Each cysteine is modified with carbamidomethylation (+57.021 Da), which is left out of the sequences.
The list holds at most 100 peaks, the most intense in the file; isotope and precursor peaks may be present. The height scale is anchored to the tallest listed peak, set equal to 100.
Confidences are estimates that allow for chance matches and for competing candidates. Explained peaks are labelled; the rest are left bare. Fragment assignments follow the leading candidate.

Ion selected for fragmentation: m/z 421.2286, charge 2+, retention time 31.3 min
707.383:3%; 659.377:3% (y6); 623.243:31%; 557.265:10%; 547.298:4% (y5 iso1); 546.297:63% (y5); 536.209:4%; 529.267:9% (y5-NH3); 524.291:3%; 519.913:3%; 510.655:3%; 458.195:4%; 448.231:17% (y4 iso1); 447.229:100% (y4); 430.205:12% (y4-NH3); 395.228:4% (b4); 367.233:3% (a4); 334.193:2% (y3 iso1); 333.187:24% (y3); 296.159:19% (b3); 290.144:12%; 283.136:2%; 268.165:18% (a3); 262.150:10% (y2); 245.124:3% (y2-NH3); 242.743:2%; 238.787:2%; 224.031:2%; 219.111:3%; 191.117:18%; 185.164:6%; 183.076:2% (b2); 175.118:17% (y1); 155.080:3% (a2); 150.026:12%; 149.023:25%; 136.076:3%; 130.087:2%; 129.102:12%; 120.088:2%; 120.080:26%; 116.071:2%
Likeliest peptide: [-17.0265]-QAIVNASR (prob. 99%)
Modified residues: cyclisation to pyroglutamate on the N-terminus
Molecular formula: C35H60N12O12
Monoisotopic mass: 840.4454 Da
Taxon: Homo sapiens
Precursor neutral mass: 840.443 Da
Stretches of unproven order: Q1-A2

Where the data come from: Biological source: Homo sapiens. The peptides come from proteins digested with trypsin. Peptides were fragmented with HCD.